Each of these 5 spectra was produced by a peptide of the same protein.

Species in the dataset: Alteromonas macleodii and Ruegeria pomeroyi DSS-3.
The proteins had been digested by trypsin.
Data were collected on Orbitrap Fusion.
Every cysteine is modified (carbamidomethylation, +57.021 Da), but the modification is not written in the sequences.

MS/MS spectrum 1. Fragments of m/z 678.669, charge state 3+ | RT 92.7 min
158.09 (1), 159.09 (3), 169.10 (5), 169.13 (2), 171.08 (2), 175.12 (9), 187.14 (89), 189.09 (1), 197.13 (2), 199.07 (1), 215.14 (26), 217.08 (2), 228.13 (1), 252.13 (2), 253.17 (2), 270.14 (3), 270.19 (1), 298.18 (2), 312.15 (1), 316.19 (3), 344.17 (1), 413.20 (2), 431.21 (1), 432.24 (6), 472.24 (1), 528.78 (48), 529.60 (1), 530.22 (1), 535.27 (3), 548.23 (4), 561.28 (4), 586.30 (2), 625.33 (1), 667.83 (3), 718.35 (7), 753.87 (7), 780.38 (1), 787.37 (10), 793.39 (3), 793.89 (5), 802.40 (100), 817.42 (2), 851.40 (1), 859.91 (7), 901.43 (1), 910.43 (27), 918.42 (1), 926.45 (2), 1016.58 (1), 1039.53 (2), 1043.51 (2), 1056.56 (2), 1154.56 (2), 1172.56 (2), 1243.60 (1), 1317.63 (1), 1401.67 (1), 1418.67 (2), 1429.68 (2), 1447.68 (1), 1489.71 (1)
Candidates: {"TLTDPATYDIRPEEAWR": "99%"}
Fragment matches:
158.09 y1-NH3
159.09 imm W
169.10 internal PA
175.12 y1
187.14 a2
189.09 internal TD-CO
197.13 b2-H2O
199.07 internal TD-H2O
215.14 b2
217.08 internal TD
252.13 internal PAT-H2O
270.14 internal PAT
298.18 b3-H2O
316.19 b3
344.17 y2-NH3
413.20 b4-H2O
431.21 b4
432.24 y3
472.24 y7++
528.78 y8++
548.23 internal PATYD
561.28 y4
586.30 y9++
667.83 y10++
718.35 y11++
753.87 y12++
787.37 y6
793.39 y13-H2O++
793.89 y13-NH3++
802.40 y13++
851.40 y14-NH3++
859.91 y14++
901.43 y15-H2O++
910.43 y15++
926.45 y7-NH3
1039.53 y8-NH3
1056.56 y8
1154.56 y9-NH3
1317.63 y10-NH3
1418.67 y11-NH3
1489.71 y12-NH3

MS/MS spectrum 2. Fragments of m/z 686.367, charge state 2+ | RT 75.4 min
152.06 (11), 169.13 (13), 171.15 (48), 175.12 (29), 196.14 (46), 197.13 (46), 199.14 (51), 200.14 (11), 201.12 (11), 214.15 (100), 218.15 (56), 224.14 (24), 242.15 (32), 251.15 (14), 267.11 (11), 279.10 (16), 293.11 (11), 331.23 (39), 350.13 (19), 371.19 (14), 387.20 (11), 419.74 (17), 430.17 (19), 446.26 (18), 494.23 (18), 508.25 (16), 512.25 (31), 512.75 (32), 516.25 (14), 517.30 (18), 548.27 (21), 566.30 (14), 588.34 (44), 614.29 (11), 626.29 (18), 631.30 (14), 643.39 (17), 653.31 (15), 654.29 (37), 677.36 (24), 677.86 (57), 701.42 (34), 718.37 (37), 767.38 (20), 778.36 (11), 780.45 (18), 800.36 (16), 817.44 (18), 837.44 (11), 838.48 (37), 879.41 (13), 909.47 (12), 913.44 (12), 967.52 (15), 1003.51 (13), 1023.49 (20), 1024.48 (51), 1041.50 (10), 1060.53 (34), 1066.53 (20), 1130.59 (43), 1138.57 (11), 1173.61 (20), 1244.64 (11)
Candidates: {"QIYEHLAADLAK": "99%"}
Fragment matches:
200.14 y2-H2O
201.12 y2-NH3
214.15 a2
218.15 y2
224.14 b2-H2O
242.15 b2
251.15 internal HL
267.11 internal EH
293.11 internal YE
331.23 y3
371.19 internal LAAD
387.20 b3-H2O
419.74 y8++
430.17 internal YEH
446.26 y4
512.25 b9-H2O++
512.75 b9-H2O++ isotope
516.25 b4-H2O
517.30 y5
588.34 y6
653.31 b5-H2O
654.29 b5-NH3
677.36 p-H2O++
677.86 p-NH3++
701.42 y7
767.38 b6-NH3
838.48 y8
967.52 y9
1023.49 b9-H2O
1024.48 b9-NH3
1041.50 b9
1130.59 y10
Apparently also in the isolation window: VVIGGEVGLSDQAK (2+), giving b2 199.14, y5 548.27, y7 718.37, y8 817.44, y10 1003.51, y11 1060.53, y12 1173.61

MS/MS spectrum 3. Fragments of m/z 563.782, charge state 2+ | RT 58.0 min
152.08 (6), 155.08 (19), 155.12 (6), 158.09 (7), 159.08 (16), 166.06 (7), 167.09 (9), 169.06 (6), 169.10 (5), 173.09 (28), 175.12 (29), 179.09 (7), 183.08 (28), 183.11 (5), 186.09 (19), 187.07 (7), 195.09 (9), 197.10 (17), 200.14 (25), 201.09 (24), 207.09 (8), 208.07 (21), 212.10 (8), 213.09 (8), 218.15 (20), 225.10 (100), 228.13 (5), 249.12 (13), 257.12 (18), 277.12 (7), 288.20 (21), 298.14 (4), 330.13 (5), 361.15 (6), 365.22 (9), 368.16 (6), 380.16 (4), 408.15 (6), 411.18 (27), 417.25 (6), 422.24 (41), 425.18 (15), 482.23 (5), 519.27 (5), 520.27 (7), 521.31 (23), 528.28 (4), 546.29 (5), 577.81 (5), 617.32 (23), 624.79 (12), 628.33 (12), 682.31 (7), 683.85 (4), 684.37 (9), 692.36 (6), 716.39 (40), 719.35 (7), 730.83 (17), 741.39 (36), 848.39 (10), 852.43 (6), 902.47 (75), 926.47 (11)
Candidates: {"SHWVAEELR": "90%"}
Fragment matches:
158.09 y1-NH3
175.12 y1
197.10 a2
207.09 b2-H2O
225.10 b2
288.20 y2
330.13 internal AEE
411.18 b3
417.25 y3
520.27 y8++
528.28 y4-H2O
546.29 y4
617.32 y5
716.39 y6
902.47 y7
Apparently also in the isolation window: EAGQGYVGFAK (2+), giving b2 201.09, y2 218.15, y3 365.22, y4 422.24, y5 521.31, y6 684.37, y7 741.39, y9 926.47

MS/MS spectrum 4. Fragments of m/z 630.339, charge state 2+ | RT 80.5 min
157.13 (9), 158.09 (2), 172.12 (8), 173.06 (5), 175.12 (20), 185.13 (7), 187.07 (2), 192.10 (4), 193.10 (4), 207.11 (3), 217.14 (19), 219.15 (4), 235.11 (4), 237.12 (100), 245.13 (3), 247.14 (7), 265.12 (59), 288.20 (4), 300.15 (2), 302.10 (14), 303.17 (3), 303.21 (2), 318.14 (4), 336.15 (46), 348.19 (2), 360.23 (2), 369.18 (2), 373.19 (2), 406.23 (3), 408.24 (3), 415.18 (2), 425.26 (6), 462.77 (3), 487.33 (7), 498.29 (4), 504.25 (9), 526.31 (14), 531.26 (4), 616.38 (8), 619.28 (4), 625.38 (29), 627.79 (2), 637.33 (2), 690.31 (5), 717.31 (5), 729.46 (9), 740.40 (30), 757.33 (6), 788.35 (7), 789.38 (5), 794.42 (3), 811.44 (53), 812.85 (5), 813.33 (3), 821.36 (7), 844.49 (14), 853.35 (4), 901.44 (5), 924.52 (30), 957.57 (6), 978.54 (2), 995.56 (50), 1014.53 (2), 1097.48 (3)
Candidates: {"TYALADVTHLR": "99%"}
Fragment matches:
157.13 internal AL-CO
158.09 y1-NH3
175.12 y1
185.13 internal AL
187.07 internal AD
207.11 internal YA-CO
235.11 internal YA
237.12 a2
265.12 b2
288.20 y2
300.15 internal LAD
318.14 b3-H2O
336.15 b3
348.19 internal YAL
406.23 y7++
408.24 y3-NH3
425.26 y3
462.77 y8++
498.29 y9++
526.31 y4
625.38 y5
740.40 y6
811.44 y7
924.52 y8
978.54 y9-NH3
995.56 y9
Apparently also in the isolation window: VFILAGEPSGDR (2+), giving b2 247.14, b3 360.23, y7 717.31, y8 788.35, y9 901.44

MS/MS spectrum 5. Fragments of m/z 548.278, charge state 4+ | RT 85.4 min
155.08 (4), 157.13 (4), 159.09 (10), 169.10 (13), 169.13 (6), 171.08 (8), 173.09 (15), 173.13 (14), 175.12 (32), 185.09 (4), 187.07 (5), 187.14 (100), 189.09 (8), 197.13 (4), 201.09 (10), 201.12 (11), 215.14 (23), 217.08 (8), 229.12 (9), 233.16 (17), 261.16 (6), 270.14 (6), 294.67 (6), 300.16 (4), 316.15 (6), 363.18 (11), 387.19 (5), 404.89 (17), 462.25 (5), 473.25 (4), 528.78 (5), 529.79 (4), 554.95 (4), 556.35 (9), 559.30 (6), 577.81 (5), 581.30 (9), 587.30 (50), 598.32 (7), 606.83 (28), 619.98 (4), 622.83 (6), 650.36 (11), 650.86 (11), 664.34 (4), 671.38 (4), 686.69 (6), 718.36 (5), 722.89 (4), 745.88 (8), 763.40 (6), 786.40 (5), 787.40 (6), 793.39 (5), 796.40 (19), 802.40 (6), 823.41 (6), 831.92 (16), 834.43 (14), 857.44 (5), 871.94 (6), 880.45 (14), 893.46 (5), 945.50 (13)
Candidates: {"TLTDPATYDIRPEEAWRR": "99%"}
Fragment matches:
155.08 internal AT-H2O
159.09 imm W
169.10 internal PA
173.09 internal AT
175.12 y1
187.14 a2
189.09 internal TD-CO
197.13 b2-H2O
201.09 internal EA
201.12 internal DI-CO
215.14 b2
217.08 internal TD
229.12 internal DI
270.14 internal PAT
294.67 y4++
404.89 y9+++
554.95 y13+++
581.30 b6-H2O
587.30 y14+++
598.32 y9-NH3++
606.83 y9++
664.34 y10++
745.88 y11++
787.40 y12-H2O++
796.40 y12++
823.41 y13-NH3++
831.92 y13++
871.94 y14-NH3++
880.45 y14++

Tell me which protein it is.
Ribonuclease D (rnd, Q5LRG1, Ruegeria pomeroyi).

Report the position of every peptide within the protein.
TYALADVTHLR (153-163), QIYEHLAADLAK (164-175), SHWVAEELR (179-187), TLTDPATYDIRPEEAWR (188-204), TLTDPATYDIRPEEAWRR (188-205).

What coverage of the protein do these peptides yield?
They account for 50 of the protein's 385 residues (13%).